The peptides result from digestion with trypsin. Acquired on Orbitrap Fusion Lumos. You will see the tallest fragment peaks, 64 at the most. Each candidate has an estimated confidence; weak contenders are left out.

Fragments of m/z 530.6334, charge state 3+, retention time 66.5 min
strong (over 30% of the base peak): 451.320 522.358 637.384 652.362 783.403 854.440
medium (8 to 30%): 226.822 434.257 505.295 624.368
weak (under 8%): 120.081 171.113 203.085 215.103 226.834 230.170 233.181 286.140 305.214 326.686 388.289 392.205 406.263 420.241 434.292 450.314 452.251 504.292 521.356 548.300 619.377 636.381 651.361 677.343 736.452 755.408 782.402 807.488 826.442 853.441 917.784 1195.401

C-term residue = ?
Lysine [K].

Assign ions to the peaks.
- 451.320: y1 +K[TMTpro]
- 522.358: y2 +A
- 637.384: y3 +D
- 736.452: y4 +V
- 807.488: y5 +A
- 434.257: b1 +[TMTpro]-E
- 505.295: b2 +A
- 652.362: b3 +F
- 783.403: b4 +M
- 854.440: b5 +A
- 434.292: y1-17
- 619.377: y3-18
- 406.263: a1
- 624.368: a3
- 755.408: a4
- 826.442: a5
- 171.113: internal AV
- 203.085: internal MA
- 215.103: internal VD
- 286.140: internal AVD
- 120.081: F immonium
- 305.214: whole tag

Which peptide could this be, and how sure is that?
{"[TMTpro]-EAFMAVDAK[TMTpro]": "high"}

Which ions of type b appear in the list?
b1, b2, b3, b4 and b5.

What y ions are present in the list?
y1, y2, y3, y4 and y5.

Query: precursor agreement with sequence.
Calculated m/z 530.6333 implies an error of +0.2 ppm.

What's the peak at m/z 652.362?
It is b3 at m/z 652.362: the first 3 residues (EAF), charge 1+.